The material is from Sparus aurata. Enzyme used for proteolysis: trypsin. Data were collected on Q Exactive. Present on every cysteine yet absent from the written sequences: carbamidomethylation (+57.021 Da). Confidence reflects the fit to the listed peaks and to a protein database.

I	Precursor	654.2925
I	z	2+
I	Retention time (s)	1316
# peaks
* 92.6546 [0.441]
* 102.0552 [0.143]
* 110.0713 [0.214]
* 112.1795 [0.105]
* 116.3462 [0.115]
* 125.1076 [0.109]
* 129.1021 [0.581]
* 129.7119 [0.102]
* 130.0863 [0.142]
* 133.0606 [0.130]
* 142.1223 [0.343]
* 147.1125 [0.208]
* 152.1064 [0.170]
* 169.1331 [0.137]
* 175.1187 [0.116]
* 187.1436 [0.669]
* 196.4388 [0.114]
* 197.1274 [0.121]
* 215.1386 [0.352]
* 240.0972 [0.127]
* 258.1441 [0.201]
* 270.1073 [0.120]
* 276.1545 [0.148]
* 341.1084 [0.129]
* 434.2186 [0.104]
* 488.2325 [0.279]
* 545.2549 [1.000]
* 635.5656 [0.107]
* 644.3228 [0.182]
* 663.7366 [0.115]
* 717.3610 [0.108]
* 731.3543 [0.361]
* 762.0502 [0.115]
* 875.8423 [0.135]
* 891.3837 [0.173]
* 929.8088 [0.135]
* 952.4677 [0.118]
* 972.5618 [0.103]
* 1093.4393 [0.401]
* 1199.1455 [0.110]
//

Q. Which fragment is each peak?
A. {"y1": 147.1125, "y2": 276.1545, "y4": 488.2325, "y5": 545.2549, "y6": 644.3228, "y7": 731.3543, "y8": 891.3837, "y10": 1093.4393, "b2": 215.1386, "y1-H2O": 129.1021, "y1-NH3": 130.0863, "y2-H2O": 258.1441, "b2-H2O": 197.1274, "a2": 187.1436, "internal GPD": 270.1073, "imm(E)": 102.0552}

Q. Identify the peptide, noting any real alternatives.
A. LTSDCSVGPDEK
Match confidence: 99%
Alternatives: n/a

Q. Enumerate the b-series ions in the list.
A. b2.